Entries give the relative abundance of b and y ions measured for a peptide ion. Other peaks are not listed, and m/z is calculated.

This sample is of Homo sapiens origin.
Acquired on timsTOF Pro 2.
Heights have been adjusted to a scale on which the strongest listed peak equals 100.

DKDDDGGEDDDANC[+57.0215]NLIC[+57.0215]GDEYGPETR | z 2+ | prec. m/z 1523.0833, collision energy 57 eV
474.1831/77 b(4);
502.2620/41 y(4);
559.2834/100 y(5);
589.2100/72 b(5);
722.3468/58 y(6);
851.3894/28 y(7);
1023.4378/41 y(9);
1062.3494/69 b(10);
1177.3763/36 b(11);
1183.4684/65 y(10);
1362.4564/40 b(13);
1523.6794/25 y(13)

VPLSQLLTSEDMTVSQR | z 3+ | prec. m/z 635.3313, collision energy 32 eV
303.1775/36 y(2);
390.2096/100 y(3);
489.2780/89 y(4);
525.3031/49 b(5);
590.3256/85 y(5);
638.3872/38 b(6);
721.3661/33 y(6);
751.4713/22 b(7);
836.3931/44 y(7);
852.5189/39 b(8);
965.4357/46 y(8);
1052.4677/38 y(9);
1153.5154/32 y(10);
1183.6205/17 b(11)

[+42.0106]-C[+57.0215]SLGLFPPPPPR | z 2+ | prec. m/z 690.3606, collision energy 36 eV
290.0805/41 b(2);
460.1860/65 b(4);
563.3300/74 y(5);
573.2701/52 b(5);
660.3828/83 y(6);
807.4512/100 y(7)

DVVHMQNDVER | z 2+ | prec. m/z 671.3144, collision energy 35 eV
451.2299/100 b(4);
632.2998/87 y(5);
760.3584/83 y(6);
891.3989/53 y(7);
939.3989/39 b(8)

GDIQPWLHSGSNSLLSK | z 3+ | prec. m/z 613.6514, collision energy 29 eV
347.2289/52 y(3);
403.2243/93 y(8)²⁺;
414.1983/49 b(4);
546.2671/50 b(10)²⁺;
713.3779/100 y(13)²⁺;
748.4199/26 y(7);
833.9492/100 y(15)²⁺;
892.4734/44 y(9);
1029.5323/28 y(10)

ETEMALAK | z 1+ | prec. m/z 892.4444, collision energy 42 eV
360.1401/68 b(3);
402.2711/100 y(4);
533.3116/48 y(5);
562.2177/89 b(5);
675.3018/15 b(6);
746.3389/51 b(7)

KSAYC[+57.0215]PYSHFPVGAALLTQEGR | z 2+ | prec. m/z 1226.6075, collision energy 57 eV
489.2416/77 y(4);
610.2654/81 b(5);
703.3734/79 y(6);
887.4945/100 y(8);
1015.5531/50 y(10);
1094.4724/53 b(9);
1211.6743/28 y(12);
1241.5408/41 b(10)

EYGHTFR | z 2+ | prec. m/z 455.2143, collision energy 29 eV
322.1874/54 y(2);
423.2350/67 y(3);
487.1936/59 b(4);
560.2939/82 y(4);
617.3154/100 y(5);
780.3787/48 y(6)